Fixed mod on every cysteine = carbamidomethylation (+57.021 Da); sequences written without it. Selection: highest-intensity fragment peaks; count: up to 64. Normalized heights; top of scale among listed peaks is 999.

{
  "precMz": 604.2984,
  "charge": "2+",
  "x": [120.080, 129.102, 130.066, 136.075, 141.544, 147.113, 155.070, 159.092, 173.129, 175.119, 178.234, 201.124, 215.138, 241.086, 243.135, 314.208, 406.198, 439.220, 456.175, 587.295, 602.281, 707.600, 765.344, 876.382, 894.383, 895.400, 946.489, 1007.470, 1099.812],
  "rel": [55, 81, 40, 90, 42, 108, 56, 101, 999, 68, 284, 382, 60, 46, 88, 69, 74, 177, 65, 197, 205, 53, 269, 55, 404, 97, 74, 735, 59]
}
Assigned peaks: 129.10 y1-H2O, 136.08 immonium Y, 147.11 y1, 173.13 a2, 201.12 b2, 215.14 int(LE-CO), 243.14 int(LE), 314.21 b3, 406.20 int(LEY), 439.22 y3, 456.18 int(EYY), 602.28 y4, 765.34 y5, 876.38 y6-H2O, 894.38 y6, 1007.47 y7
Best hit: SLLEYYYEK (confident)
PTMs: none
Elemental formula: C58H82N10O18
Calculated monoisotopic mass: 1206.5809 Da
Intensity explained: 77%
Bond coverage: 6 of 8
Source protein: Uncharacterized protein LOC113503217 isoform X1 (LOC113503217, A0A7E5WJJ8)
Protein positions: 392-400
Species: Trichoplusia ni

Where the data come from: The study covers Spodoptera frugiperda and Trichoplusia ni. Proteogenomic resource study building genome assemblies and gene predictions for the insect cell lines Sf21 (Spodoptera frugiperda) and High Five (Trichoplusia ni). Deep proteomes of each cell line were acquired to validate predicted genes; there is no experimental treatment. Digestion enzyme: trypsin. Fragments with a clear isotope pattern were recalculated as singly charged ions.